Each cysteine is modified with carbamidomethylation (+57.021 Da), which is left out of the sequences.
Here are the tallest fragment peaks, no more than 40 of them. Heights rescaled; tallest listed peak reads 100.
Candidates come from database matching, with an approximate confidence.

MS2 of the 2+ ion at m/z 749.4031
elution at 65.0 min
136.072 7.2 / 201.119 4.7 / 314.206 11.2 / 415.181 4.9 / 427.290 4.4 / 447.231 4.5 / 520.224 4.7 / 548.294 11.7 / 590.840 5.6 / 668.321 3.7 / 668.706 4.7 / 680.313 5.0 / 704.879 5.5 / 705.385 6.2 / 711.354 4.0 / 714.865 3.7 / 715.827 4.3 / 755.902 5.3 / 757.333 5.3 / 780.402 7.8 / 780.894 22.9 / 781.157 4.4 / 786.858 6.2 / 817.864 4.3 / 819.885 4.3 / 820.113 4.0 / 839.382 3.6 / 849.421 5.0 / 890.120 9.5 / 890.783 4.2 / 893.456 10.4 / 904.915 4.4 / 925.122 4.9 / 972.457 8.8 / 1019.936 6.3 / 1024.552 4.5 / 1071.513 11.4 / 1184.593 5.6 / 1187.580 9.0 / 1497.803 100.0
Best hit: SILIVTDSPMHLTA
Estimated probability: 0.85
PTMs: none | Formula: C66H112N16O21S | Share of listed intensity explained: 44% | Backbone bonds with an ion: 4 of 13 | Peptide ends: one end was not made by the enzyme
Ion assignments: 972.46 is y9 | 1071.51 is y10 | 1184.59 is y11 | 314.21 is b3 | 427.29 is b4 | 704.88 is b13(2+) | 1497.80 is precursor | 705.39 is b13(2+) isotope

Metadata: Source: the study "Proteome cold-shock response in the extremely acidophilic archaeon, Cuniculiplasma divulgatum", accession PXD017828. The sample was taken from Cuniculiplasma divulgatum. Conditions of this sample: strain: S5 (JCM 30642T); material: cells; medium: modified DSMZ medium 88. Digest: trypsin.